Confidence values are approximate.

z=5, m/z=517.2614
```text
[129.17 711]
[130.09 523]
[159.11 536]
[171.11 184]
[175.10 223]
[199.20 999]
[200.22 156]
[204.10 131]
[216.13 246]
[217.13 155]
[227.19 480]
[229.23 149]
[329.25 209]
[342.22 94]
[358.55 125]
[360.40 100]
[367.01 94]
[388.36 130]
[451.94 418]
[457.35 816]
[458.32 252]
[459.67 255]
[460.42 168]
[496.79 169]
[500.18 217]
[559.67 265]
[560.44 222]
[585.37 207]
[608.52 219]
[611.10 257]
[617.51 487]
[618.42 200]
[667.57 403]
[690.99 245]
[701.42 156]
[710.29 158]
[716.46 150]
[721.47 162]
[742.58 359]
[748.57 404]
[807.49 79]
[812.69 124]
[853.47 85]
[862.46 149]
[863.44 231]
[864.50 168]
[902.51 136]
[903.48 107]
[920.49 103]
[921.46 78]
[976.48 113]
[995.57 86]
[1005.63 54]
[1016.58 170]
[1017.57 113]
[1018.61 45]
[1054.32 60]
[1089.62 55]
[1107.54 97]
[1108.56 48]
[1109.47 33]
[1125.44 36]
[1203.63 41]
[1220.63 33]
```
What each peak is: y3 +GRK = 360.40; y4 +P = 457.35; y4²⁺ = 229.23; y5 +K = 585.37; y6 +M = 716.46; y8 +GE = 902.51; y8²⁺ = 451.94; y10²⁺ +SE = 559.67; y11²⁺ +D = 617.51; y12²⁺ +M(+15.99) = 690.99; y17³⁺ = 710.29; y18³⁺ +D = 748.57; b2 +IL = 227.19; b7 = 853.47; b8 +Y = 1016.58; y1-H2O = 129.17; y3-H2O = 342.22; y11-H2O²⁺ = 608.52; a2 = 199.20; imm(W) = 159.11; y4+i = 458.32; b8+i = 1017.57
Shortlist:
#1 ILIDIREYWM(+15.99)DSEGEMKPGRK, probability 0.99
Precursor mass error: +1.4 ppm
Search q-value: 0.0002
Protein match: Activated RNA polymerase II transcriptional coactivator p15 (Sub1, P11031)
Residues whose order the peaks leave open: I5-E7, S12-E13, G14-E15, G19-K21

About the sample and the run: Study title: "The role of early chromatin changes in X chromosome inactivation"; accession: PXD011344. Organism: Mus musculus. The sample: strain: TX1072 female embryonic stem cell line or derived clone; material: embryonic stem cell nuclear extract; extract: anti-FLAG immunoprecipitation, on-bead digest. Protein cleavage by trypsin. Acquisition: HCD on Orbitrap Fusion. Expect fragment mass errors of up to 0.5 m/z.